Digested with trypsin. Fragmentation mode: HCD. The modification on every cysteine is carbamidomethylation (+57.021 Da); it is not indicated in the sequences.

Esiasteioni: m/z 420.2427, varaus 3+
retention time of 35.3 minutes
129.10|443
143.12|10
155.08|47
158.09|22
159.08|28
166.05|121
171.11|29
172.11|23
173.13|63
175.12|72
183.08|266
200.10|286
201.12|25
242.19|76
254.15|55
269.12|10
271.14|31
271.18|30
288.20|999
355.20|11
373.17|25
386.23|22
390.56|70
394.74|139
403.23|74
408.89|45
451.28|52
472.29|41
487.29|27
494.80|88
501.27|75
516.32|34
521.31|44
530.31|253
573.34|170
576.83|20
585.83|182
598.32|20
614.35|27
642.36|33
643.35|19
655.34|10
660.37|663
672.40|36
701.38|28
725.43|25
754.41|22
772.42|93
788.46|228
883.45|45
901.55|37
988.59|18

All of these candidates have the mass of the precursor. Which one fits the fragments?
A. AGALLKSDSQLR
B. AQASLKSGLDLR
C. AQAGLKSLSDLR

Answer: B, AQASLKSGLDLR. Matching the b and y ions to the spectrum gives 4 for A, 15 for B and 8 for C.

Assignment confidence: 0.99
Marked peaks: [(288.20, "y2"), (660.37, "y6"), (200.10, "b2"), (183.08, "b2-17"), (530.31, "y10(2+)"), (788.46, "y7"), (585.83, "y11-17(2+)"), (573.34, "y5"), (394.74, "y7(2+)"), (494.80, "y9(2+)"), (242.19, "LK internal"), (403.23, "y3"), (175.12, "y1"), (173.13, "SL-28 internal"), (451.28, "y8(2+)"), (521.31, "y10-18(2+)"), (901.55, "y8"), (516.32, "y4"), (642.36, "y6-18"), (271.14, "b3"), (271.18, "y2-17"), (171.11, "GL internal"), (159.08, "AS internal"), (201.12, "SL internal"), (373.17, "SGLD internal"), (172.11, "a2"), (158.09, "y1-17"), (988.59, "y9"), (143.12, "GL-28 internal")]